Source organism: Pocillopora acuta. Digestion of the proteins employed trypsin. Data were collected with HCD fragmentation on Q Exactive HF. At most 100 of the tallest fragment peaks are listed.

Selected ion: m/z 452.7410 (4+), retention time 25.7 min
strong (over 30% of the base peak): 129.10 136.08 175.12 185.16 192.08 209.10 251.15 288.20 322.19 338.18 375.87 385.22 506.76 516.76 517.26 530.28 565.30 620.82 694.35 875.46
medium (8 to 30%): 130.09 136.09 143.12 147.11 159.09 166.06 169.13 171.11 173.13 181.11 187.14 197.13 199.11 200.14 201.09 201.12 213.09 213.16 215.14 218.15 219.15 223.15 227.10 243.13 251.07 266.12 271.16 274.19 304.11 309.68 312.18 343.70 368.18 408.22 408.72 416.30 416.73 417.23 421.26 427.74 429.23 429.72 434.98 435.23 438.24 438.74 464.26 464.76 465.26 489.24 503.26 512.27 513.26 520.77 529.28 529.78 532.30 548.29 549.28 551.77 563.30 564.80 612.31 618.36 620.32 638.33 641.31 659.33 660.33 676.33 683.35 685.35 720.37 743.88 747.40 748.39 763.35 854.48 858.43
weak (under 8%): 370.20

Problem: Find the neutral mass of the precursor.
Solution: First m/z − 1.00728, then × 4: 1806.935 Da.

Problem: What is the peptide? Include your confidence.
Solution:
1. AHIVFDLHQESDKLR (0.99)

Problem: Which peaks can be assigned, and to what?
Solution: {"y1 +R": 175.12, "y2 +L": 288.20, "y3 +K": 416.30, "y5 +SD": 618.36, "y5^2": 309.68, "y6 +E": 747.40, "y7 +Q": 875.46, "y8^2 +H": 506.76, "y8^3": 338.18, "y9^2 +L": 563.30, "y9^3": 375.87, "y10^2 +D": 620.82, "y11^2 +F": 694.35, "y12^2 +V": 743.88, "y14^4 +HI": 434.98, "b2 +AH": 209.10, "b3 +I": 322.19, "b4 +V": 421.26, "b6 +FD": 683.35, "y3-NH3^2": 200.14, "y7-NH3": 858.43, "y7-H2O^2": 429.23, "y7-NH3^2": 429.72, "y10-NH3^2": 612.31, "y11-H2O^2": 685.35, "a2": 181.11, "y14^4+i": 435.23}